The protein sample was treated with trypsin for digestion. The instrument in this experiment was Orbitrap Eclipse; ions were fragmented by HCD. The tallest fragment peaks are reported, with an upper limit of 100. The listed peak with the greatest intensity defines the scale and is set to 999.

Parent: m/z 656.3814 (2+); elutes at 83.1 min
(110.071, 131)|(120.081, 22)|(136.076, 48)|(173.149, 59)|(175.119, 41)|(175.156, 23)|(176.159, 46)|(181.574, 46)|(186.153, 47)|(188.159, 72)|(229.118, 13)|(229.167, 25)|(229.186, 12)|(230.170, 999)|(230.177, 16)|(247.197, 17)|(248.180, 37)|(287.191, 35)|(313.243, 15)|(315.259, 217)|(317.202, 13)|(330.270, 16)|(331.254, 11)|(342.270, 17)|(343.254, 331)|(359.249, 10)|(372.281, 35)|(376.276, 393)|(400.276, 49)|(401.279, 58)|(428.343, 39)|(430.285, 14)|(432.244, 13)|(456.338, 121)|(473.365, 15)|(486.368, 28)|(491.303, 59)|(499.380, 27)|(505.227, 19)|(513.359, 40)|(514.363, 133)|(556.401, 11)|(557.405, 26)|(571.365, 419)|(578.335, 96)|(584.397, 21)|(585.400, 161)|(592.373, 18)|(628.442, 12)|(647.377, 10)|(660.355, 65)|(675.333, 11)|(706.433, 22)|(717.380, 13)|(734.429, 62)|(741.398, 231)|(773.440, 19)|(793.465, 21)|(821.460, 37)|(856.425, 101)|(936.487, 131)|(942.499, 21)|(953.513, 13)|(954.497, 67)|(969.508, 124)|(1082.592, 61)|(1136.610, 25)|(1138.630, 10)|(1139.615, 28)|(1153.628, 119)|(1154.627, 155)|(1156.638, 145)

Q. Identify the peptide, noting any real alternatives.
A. [+229.1629]-LLDYSDK[+229.1629] (almost certain)

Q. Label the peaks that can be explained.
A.
  136.08 imm. Y
  229.12 int LD
  230.17 whole tag
  315.26 a1
  343.25 b1
  359.25 y1-NH3
  376.28 y1
  428.34 a2
  456.34 b2
  491.30 y2
  571.37 b3
  578.34 y3
  647.38 parent-H2O^2+
  706.43 a4
  734.43 b4
  741.40 y4
  793.47 a5
  821.46 b5
  856.43 y5
  936.49 b6
  969.51 y6

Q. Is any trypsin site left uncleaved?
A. None were missed.

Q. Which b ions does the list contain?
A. b1, b2, b3, b4, b5 and b6.

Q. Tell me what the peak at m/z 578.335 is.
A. mz=578.335; ion=y3; description=the last 3 residues (SDK), charge 1+

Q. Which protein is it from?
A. Leucine-rich repeat-containing protein 40 (Lrrc40, Q9CRC8), residues 403 to 409.